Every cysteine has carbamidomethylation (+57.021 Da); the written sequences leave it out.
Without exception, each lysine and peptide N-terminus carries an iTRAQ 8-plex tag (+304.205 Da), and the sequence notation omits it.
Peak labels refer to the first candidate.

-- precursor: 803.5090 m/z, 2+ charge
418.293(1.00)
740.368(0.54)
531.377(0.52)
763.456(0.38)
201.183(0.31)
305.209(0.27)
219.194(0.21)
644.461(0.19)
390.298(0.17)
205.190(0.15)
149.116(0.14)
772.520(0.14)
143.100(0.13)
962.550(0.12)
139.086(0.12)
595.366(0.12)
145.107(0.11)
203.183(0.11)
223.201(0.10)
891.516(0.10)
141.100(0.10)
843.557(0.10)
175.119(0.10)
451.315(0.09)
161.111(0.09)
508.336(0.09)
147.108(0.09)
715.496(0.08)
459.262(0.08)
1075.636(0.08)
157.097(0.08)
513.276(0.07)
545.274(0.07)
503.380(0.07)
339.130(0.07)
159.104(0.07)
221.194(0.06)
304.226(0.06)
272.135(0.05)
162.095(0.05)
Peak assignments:
y1 451.32
y2 508.34
y3 595.37
y5 763.46
y7 891.52
y8 962.55
y9 1075.64
b1 418.29
b2 531.38
b3 644.46
b4 715.50
b5 772.52
b6 843.56
a1 390.30
a2 503.38
cleaved tag 305.21
Top hit: IIIAGAPASGK
Probability correct: 0.99
Lower-ranked matches: none
Mods: only the fixed ones | Formula: C59[13C]14H128N18[15N]2O19 | Calculated mass: 1605.0075 Da | Precursor error: -2.5 ppm | Matched intensity: 54% | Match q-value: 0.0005 | Protein: Kinase adenylate kinase (ADK, B7FYD8) | Neutral mass: 1605.003 Da | Order not shown by the fragments: P7-A8

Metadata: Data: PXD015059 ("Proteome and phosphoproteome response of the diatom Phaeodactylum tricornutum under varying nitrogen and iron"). Sample organism: Phaeodactylum tricornutum. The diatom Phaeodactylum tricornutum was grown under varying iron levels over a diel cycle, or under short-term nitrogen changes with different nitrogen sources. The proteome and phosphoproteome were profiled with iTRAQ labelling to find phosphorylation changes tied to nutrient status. Sample conditions: material: cells. Enzyme used for proteolysis: trypsin. Note that the instrument was LTQ Orbitrap Velos.